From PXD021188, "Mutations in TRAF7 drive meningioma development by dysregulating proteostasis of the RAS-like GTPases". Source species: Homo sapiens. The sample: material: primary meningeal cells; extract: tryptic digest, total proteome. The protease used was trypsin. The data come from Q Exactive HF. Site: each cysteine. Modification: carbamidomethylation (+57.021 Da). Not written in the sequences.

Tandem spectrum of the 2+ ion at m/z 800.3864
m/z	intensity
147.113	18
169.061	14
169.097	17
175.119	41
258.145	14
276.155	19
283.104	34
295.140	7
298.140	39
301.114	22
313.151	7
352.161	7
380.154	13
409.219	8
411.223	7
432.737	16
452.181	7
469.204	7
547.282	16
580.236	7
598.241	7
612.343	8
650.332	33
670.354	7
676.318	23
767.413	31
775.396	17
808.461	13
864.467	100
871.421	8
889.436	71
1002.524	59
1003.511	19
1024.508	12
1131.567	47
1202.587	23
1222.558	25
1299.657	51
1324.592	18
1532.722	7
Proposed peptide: EGNPAEINVERDEK [near certain]
Molecular formula: C65H106N20O27
Mass error: +2.9 ppm
Intensity explained: 66%
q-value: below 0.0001
Protein's organism: Homo sapiens
Stretches of unproven order: E1-N3, R11-D12
Fragment assignments:
147.113	18	y1
169.061	14	b2-18
169.097	17	int. PA
175.119	41	n/a
258.145	14	y2-18
276.155	19	y2
283.104	34	b3-18
295.140	7	n/a
298.140	39	int. PAE
301.114	22	b3
313.151	7	n/a
352.161	7	n/a
380.154	13	b4-18
409.219	8	n/a
411.223	7	int. PAEI
432.737	16	n/a
452.181	7	b5-17
469.204	7	b5
547.282	16	y4
580.236	7	b6-18
598.241	7	b6
612.343	8	n/a
650.332	33	y11^2+
670.354	7	n/a
676.318	23	y5
767.413	31	n/a
775.396	17	y6
808.461	13	n/a
864.467	100	n/a
871.421	8	y7-18
889.436	71	y7
1002.524	59	y8
1003.511	19	n/a
1024.508	12	n/a
1131.567	47	y9
1202.587	23	y10
1222.558	25	n/a
1299.657	51	y11
1324.592	18	b12
1532.722	7	n/a